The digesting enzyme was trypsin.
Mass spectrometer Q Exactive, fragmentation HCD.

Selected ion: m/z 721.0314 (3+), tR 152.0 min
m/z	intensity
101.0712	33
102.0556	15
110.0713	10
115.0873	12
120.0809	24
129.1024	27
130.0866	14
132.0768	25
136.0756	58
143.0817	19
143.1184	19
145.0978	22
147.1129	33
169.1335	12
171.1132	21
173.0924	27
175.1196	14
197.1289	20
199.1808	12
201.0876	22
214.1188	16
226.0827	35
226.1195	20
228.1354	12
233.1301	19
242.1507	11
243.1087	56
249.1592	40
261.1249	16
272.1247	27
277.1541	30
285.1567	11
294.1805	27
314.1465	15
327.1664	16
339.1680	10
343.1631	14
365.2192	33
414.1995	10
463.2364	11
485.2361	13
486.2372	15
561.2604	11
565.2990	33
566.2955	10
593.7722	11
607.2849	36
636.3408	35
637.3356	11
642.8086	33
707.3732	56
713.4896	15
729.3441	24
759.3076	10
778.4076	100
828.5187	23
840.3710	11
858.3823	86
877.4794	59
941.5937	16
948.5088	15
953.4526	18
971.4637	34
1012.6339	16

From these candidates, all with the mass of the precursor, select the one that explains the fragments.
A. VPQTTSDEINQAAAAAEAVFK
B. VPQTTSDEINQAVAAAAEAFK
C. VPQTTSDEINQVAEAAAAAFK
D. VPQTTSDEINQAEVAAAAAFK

Answer: B (VPQTTSDEINQAVAAAAEAFK). b and y ion matches: 8 for A, 13 for B, 9 for C and 9 for D.

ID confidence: firm
Fragment annotation: y8 = 778.41 | b8 = 858.38 | y9 = 877.48 | int(NQ) = 243.11 | y7 = 707.37 | y6 = 636.34 | b9 = 971.46 | y3 = 365.22 | y1 = 147.11 | y5 = 565.30 | imm(Q) = 101.07 | y2-NH3 = 277.15 | int(AAE) = 272.12 | y1-H2O = 129.10 | y2 = 294.18 | int(AE-CO) = 173.09 | imm(F) = 120.08 | b7 = 729.34 | int(AE) = 201.09 | int(AV) = 171.11 | b2 = 197.13 | int(PQ) = 226.12 | int(AV-CO) = 143.12 | int(AA) = 143.08 | b9-H2O = 953.45 | int(AAA) = 214.12 | int(PQT) = 327.17 | y10 = 948.51 | imm(E) = 102.06 | int(NQA) = 314.15 | y1-NH3 = 130.09 | int(AAAE) = 343.16 | int(EINQ) = 485.24 | int(AA-CO) = 115.09 | int(IN) = 228.14 | a2 = 169.13 | int(AVA) = 242.15 | b8-H2O = 840.37 | int(AAAA) = 285.16